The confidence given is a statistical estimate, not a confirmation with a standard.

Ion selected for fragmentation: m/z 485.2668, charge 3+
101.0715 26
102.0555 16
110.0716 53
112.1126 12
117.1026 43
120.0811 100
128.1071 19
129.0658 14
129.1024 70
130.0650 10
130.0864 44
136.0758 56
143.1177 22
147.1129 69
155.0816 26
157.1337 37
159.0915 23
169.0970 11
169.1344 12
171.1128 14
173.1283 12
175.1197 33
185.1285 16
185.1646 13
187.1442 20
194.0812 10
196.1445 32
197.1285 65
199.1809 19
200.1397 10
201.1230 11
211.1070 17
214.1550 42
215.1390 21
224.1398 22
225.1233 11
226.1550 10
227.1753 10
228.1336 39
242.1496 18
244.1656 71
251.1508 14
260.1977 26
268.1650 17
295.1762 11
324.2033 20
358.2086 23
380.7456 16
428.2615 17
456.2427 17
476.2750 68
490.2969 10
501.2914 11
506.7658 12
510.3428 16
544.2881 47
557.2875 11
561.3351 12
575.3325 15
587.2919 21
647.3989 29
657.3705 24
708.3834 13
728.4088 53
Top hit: VQLTTC(triox)IHHIIK
Conf.: 90%
Mods: trioxidation on C6; Chemical formula: C63H108N18O19S; Calculated mass: 1452.7759 Da; Cleavages seen: 10 of 11; Protein's organism: Homo sapiens; Residues the ladder does not order: V1-Q2
Assignments:
Q immonium: 101.0715
H immonium: 110.0716
y1-H2O: 129.1024
y1-NH3: 130.0864
y1: 147.1129
y3 2+: 187.1442
a2: 200.1397
b2-NH3: 211.1070
b2: 228.1336
y2: 260.1977
y5 2+: 324.2033
y6 2+: 380.7456
y7 2+: 456.2427
internal IHHI: 501.2914
y8 2+: 506.7658
y4: 510.3428
y9 2+: 557.2875
y5: 647.3989

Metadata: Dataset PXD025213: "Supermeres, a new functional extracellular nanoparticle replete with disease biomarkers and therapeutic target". The sample was sourced from Homo sapiens. Enzyme: trypsin. Spectra were acquired by HCD fragmentation; the instrument was Q Exactive Plus.